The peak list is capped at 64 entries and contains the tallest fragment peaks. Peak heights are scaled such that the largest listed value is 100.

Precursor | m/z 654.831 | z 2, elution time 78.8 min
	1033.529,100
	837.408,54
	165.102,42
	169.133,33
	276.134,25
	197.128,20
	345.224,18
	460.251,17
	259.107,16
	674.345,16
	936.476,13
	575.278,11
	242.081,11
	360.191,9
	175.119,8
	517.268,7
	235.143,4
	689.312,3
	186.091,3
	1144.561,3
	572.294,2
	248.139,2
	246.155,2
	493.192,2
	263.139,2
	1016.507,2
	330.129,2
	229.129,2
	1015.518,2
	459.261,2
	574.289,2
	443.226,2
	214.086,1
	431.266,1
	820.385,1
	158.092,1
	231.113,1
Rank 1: FQPVYVDDVAR
ID confidence: 0.99
Modified residues: none | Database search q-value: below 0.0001 | Protein: NADH ubiquinone oxidoreductase, putative (SPO3772, Q5LLZ2) | Location: 184-194 | Organism: Ruegeria pomeroyi | Measured neutral mass: 1307.647 Da | Order not shown by the fragments: F1-Q2
Ions assigned:
158.092,y1-NH3
169.133,PV-CO internal
175.119,y1
197.128,PV internal
229.129,y2-NH3
235.143,VY-CO internal
246.155,y2
248.139,a2
259.107,b2-NH3
263.139,VY internal
276.134,b2
330.129,VDD internal
345.224,y3
360.191,PVY internal
443.226,y4-NH3
459.261,PVYV internal
460.251,y4
493.192,YVDD internal
517.268,y9++
572.294,y10-H2O++
574.289,PVYVD internal
575.278,y5
674.345,y6
689.312,PVYVDD internal
820.385,y7-NH3
837.408,y7
936.476,y8
1015.518,y9-H2O
1016.507,y9-NH3
1033.529,y9
1144.561,y10-NH3

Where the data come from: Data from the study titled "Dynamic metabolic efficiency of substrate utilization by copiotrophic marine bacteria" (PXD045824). The study's record names Alteromonas macleodii and Ruegeria pomeroyi DSS-3. Conditions of this sample: strain: DSS-3; material: cells; medium: acetate. Enzyme used for proteolysis: trypsin. Note that the instrument was Orbitrap Fusion.